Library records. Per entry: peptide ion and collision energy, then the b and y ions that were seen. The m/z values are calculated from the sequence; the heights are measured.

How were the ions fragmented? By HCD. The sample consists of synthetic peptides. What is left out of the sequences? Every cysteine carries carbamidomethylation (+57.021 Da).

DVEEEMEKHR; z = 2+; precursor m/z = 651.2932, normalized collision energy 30
175.119 61 y1
215.103 90 b2
312.178 59 y2
344.145 31 b3
350.682 4 y5++
415.203 10 y6++
440.273 44 y3
473.188 15 b4
479.724 34 y7++
544.245 97 y8++
569.315 38 y4
593.780 40 y9++
602.230 16 b5
700.356 67 y5
829.398 86 y6
862.313 4 b7
958.441 84 y7
1087.484 100 y8

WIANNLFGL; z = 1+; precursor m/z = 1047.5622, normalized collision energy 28
189.123 1 y2
300.171 46 b2
336.192 18 y3
371.208 21 b3
449.276 8 y4
485.251 27 b4
563.319 8 y5
599.294 92 b5
677.362 14 y6
712.378 100 b6
748.399 20 y7
859.446 45 b7
861.483 3 y8
916.468 13 b8

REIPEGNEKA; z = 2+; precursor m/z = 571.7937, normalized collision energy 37
218.150 54 y2
286.151 31 b2
399.235 97 b3
518.257 9 y5
625.330 52 b5
682.352 40 b6
744.352 16 y7
796.395 100 b7
925.437 96 b8

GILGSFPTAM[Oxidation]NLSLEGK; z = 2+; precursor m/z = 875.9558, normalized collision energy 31
147.113 2 y1
171.113 18 b2
204.134 15 y2
284.197 6 b3
333.177 8 y3
341.218 6 b4
428.250 7 b5
446.261 7 y4
533.293 17 y5
540.274 3 y10++
575.319 3 b6
588.800 44 y11++
646.377 5 y6
662.334 14 y12++
760.420 9 y7
790.903 2 y15++
907.455 10 y8
978.492 10 y9
1079.540 11 y10
1176.593 100 y11
1323.661 11 y12
1410.693 5 y13
1467.715 7 y14

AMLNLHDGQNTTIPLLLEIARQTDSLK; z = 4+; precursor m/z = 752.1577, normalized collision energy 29
147.113 7 y1
203.085 9 b2
260.197 2 y2
316.169 3 b3
347.229 9 y3
516.296 2 y9++
532.982 18 y14+++
543.296 2 b5
547.756 3 b10++
570.677 1 y15+++
598.280 5 b11++
637.359 3 y11++
648.804 1 b12++
680.355 2 b6
691.362 2 y6
693.901 10 y12++
750.443 6 y13++
795.382 2 b7
798.970 100 y14++
821.778 3 y22+++
847.463 2 y7
852.403 2 b8
855.512 13 y15++
897.487 7 y24+++
906.035 13 y16++
918.500 2 y8
935.182 12 y25+++
956.559 4 y17++
980.462 5 b9
1013.581 3 y18++
1031.584 2 y9
1094.505 3 b10
1106.121 1 y20++
1160.627 2 y10
1163.634 3 y21++
1273.711 2 y11
1296.600 2 b12
1409.684 2 b13

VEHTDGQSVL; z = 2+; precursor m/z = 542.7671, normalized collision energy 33
132.102 47 y1
229.118 4 b2
231.170 18 y2
366.177 23 b3
384.170 11 b7++
427.686 14 b8++
467.225 16 b4
582.252 26 b5
639.273 21 b6
767.332 63 b7
854.364 100 b8
953.432 11 b9

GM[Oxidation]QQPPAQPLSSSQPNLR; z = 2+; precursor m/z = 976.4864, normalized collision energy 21
175.119 3 y1
205.064 1 b2
333.123 6 b3
461.181 28 b4
499.299 21 y4
558.234 3 b5
627.357 3 y5
714.389 3 y6
726.324 6 b7
746.399 100 y14++
801.421 6 y7
810.429 7 y15++
854.383 27 b8
874.458 7 y16++
888.453 6 y8
1064.519 3 b10
1098.590 35 y10
1151.551 2 b11
1226.649 7 y11
1238.583 1 b12
1325.615 1 b13
1394.739 5 y13
1453.674 10 b14
1491.791 43 y14
1777.854 1 b17

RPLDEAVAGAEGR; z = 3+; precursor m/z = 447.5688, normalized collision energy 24
175.119 1 y1
216.614 2 y4++
232.140 9 y2
245.124 2 y5++
254.161 2 b2
280.643 15 y6++
306.161 3 b5++
330.177 3 y7++
341.680 13 b6++
361.183 11 y3
391.214 11 b7++
426.732 9 b8++
432.220 16 y4
455.243 2 b9++
482.272 5 b4
489.242 94 y5
560.279 89 y6
611.315 21 b5
659.347 9 y7
682.352 100 b6
781.420 45 b7
852.457 3 b8
909.479 2 b9

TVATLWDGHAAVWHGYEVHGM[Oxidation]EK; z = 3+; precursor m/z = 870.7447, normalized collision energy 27
201.123 57 b2
272.160 21 b3
373.208 29 b4
480.212 14 y4
486.292 7 b5
601.767 14 y10++
617.271 14 y5
773.383 7 b14++
815.378 14 y14++
883.907 7 y15++
912.418 36 y16++
947.947 7 b17++
969.931 57 y17++
1008.445 14 y8
1062.971 100 y18++
1065.467 29 y9
1119.513 36 y19++
1170.037 36 y20++
1205.555 71 y21++
1222.621 14 b12
1388.605 14 y11